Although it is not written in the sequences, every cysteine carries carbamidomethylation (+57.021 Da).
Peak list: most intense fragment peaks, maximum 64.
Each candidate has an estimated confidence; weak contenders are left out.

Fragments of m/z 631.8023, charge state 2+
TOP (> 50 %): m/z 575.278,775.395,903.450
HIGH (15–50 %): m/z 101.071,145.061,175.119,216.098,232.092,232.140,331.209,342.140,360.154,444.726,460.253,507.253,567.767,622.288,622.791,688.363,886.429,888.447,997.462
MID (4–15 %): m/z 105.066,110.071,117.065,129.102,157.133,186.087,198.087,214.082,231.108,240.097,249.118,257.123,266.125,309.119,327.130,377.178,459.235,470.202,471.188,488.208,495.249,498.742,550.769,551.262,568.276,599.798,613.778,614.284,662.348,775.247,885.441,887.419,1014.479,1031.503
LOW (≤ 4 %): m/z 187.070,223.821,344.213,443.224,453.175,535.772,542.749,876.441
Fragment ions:
175.119 y1 +R
232.140 y2 +G
331.209 y3 +V
460.253 y4 +E
575.278 y5 +D
688.363 y6 +L
775.395 y7 +S
903.450 y8 +Q
1031.503 y9 +Q
145.061 b2 +SG
232.092 b3 +S
360.154 b4 +Q
488.208 b5 +Q
443.224 y4-17
885.441 y8-18
886.429 y8-17
1014.479 y9-17
507.253 y9-18^2
550.769 y10-18^2
551.262 y10-17^2
214.082 b3-18
342.140 b4-18
470.202 b5-18
117.065 a2
622.791 precursor-18^2
198.087 SQ-18 internal
216.098 SQ internal
257.123 QQ internal
101.071 immonium Q
Putative peptide: SGSQQSLDEVGR, very high
Modified residues: none
Elemental formula: C49H83N17O22
Precursor mass error: +0.2 ppm
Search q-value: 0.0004
From protein: Tumor protein D54 (PSYICH_LOCUS259, A0A9P0CBI6)
Protein's organism: Psylliodes chrysocephalus
Stretches of unproven order: S1-G2

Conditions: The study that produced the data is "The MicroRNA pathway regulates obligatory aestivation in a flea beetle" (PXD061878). Species: Psylliodes chrysocephalus. The sample: material: whole body, adult females (pool of 4). Protease for the digest: trypsin. The measurements used Q Exactive as the mass spectrometer and HCD for fragmentation.